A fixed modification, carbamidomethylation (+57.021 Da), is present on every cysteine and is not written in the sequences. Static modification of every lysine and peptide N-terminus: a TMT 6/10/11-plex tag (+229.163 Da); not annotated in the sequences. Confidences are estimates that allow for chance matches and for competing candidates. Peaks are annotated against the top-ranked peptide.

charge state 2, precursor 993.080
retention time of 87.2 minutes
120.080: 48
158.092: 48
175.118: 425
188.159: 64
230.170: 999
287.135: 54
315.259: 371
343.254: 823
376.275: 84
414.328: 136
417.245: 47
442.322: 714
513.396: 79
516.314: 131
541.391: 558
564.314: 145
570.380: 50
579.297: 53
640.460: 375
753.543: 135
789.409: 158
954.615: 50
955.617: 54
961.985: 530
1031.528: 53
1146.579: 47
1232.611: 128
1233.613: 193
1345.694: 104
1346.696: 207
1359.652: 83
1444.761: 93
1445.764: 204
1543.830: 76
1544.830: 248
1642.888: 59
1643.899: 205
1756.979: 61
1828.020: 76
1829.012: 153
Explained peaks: y1 = 175.118, y3 = 417.245, y4 = 516.314, y7 = 789.409, y9 = 1031.528, y11 = 1232.611, y12 = 1345.694, y13 = 1444.761, y14 = 1543.830, y15 = 1642.888, b1 = 343.254, b2 = 442.322, b3 = 541.391, b4 = 640.460, b5 = 753.543, b7 = 954.615, y1-NH3 = 158.092, y2-NH3 = 287.135, a1 = 315.259, a2 = 414.328, a3 = 513.396, cleaved tag = 230.170, b7 isotope = 955.617, y11 isotope = 1233.613
Possible peptides:
  LVVVISNIESGEVLER: 99%
Elemental formula: C85[13C]4H154N21[15N]O28 | Theoretical neutral mass: 1984.1407 Da | Bonds covered: 10 of 15 | Precursor neutral mass: 1984.145 Da

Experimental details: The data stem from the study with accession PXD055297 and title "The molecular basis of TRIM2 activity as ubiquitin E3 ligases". The study's record names Homo sapiens and Mus musculus. The protein sample was treated with trypsin for digestion. Fragmentation: HCD.